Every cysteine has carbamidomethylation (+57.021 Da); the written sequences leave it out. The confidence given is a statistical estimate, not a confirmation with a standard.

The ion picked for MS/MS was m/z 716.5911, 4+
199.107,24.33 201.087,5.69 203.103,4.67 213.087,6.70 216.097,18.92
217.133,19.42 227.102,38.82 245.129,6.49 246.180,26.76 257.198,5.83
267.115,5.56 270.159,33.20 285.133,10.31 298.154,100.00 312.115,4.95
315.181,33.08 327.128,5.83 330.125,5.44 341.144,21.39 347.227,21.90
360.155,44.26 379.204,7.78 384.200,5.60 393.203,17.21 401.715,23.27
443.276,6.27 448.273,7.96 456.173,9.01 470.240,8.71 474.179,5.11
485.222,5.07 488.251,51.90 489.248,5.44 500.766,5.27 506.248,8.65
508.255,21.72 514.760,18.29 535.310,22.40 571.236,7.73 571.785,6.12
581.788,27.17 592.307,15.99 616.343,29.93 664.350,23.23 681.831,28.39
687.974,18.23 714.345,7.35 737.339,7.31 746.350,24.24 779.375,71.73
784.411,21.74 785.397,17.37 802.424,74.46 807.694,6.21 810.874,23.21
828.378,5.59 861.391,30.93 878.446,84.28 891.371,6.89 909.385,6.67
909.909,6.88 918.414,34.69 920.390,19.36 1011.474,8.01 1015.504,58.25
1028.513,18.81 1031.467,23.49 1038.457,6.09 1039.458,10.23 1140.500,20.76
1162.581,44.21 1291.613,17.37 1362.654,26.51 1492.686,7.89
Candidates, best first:
1) WKKPFDPENTEEAEFHVDESTTVK (confident, 99%)
Mods: none; Formula: C128H187N31O44; Precursor error: +0.2 ppm; Precursor neutral mass: 2862.335 Da
Peak assignments: b2-NH3+ = 298.154 | y8+ = 878.446 | b6+ = 802.424 | y7+ = 779.375 | y9+ = 1015.504 | internal KPFD = 488.251 | internal PFD = 360.155 | y10+ = 1162.581 | internal PE = 227.102 | y16++ = 918.414 | b2+ = 315.181 | y15++ = 861.391 | y12++ = 681.831 | y10++ = 581.788 | y2+ = 246.180 | y12+ = 1362.654 | internal PE-CO = 199.107 | y13++ = 746.350 | y18++ = 1031.467 | b6++ = 401.715 | y6+ = 664.350 | y14++ = 810.874 | y5+ = 535.310 | y3+ = 347.227 | b6-H2O+ = 784.411 | y9++ = 508.255 | internal PEN = 341.144 | internal PF-CO = 217.133 | internal NT = 216.097 | b8+ = 1028.513 | b8++ = 514.760 | y18+++ = 687.974 | b6-NH3+ = 785.397 | y11+ = 1291.613 | b6-NH3++ = 393.203 | internal FH = 285.133 | internal DPEN = 456.173 | b8-NH3++ = 506.248 | y4+ = 448.273 | internal PENTE = 571.236 | y13-H2O++ = 737.339 | y16-NH3++ = 909.909 | internal DP = 213.087 | internal PF = 245.129 | b3+ = 443.276 | y21+++ = 807.694 | b9++ = 571.785 | internal KK = 257.198 | internal EA = 201.087 | internal FHV = 384.200 | internal ENTE = 474.179 | internal TT = 203.103

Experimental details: The digestion used trypsin. The instrument used was Q Exactive Plus.